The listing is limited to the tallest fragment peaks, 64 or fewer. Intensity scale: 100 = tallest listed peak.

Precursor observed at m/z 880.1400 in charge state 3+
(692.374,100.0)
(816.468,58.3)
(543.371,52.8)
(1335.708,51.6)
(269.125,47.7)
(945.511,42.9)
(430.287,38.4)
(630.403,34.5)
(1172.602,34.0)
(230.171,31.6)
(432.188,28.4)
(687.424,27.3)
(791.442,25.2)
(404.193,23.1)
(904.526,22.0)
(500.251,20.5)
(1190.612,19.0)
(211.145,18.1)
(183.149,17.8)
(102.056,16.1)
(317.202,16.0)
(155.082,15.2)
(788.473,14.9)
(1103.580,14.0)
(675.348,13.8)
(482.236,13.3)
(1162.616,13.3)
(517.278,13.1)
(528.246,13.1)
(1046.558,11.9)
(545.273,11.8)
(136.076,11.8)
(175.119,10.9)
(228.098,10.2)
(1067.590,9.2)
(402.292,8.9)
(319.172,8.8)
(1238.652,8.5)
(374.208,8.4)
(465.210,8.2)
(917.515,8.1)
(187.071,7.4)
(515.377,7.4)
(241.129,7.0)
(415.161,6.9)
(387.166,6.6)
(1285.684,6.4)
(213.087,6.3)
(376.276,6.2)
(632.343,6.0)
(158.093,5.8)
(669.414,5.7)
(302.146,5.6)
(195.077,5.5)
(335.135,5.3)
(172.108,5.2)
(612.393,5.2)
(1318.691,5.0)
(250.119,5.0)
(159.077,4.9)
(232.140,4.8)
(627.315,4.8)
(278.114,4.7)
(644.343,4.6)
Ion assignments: y1 (175.119); y2 (232.140); y3 (319.172); y4 (482.236); y6 (692.374); y7 (791.442); y8 (904.526); y9 (1067.590); y11 (1238.652); y12 (1335.708); b1 (317.202); b2 (430.287); b3 (543.371); b4 (630.403); b5 (687.424); b6 (816.468); b7 (945.511); b8 (1046.558); b9 (1103.580); b10 (1190.612); y1-NH3 (158.093); y3-NH3 (302.146); y4-NH3 (465.210); y6-NH3 (675.348); y12-NH3 (1318.691); b4-H2O (612.393); b5-H2O (669.414); b10-H2O (1172.602); b11-H2O (1285.684); a2 (402.292); a3 (515.377); a6 (788.473); a7 (917.515); a10 (1162.616); PG internal (155.082); TG internal (159.077); LP-CO internal (183.149); GE internal (187.071); LP internal (211.145); NY-CO internal (250.119); PGN internal (269.125); NY internal (278.114); GNY internal (335.135); PIY internal (374.208); PGNY internal (432.188); PGNYL internal (545.273); PGNYLV internal (644.343); immonium E (102.056); immonium Y (136.076); whole tag (230.171)
Leading candidate: [TMT6plex]-SLLSGEETGSLPGNYLVPIYSGR
Reliability: confident, 99%
Mods: a TMT 6/10/11-plex tag on the N-terminus
Molecular formula: C115[13C]4H189N28[15N]O38
Precursor mass error: +4.9 ppm
Explained intensity: 88%
Backbone bonds with an ion: 20 of 22
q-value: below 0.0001
From protein: Myomesin-1 (Myom1, Q62234)
Protein positions: 133-155
Stretches of unproven order: G13-N14, P18-I19

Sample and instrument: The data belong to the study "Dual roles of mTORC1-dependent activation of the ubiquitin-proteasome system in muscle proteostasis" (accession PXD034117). Source organism: Mus musculus. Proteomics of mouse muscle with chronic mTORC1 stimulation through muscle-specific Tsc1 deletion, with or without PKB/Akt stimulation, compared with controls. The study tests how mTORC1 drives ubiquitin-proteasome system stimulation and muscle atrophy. Experimental condition: material: skeletal muscle. Proteins were subjected to digestion with trypsin. Acquisition was done on Q Exactive HF.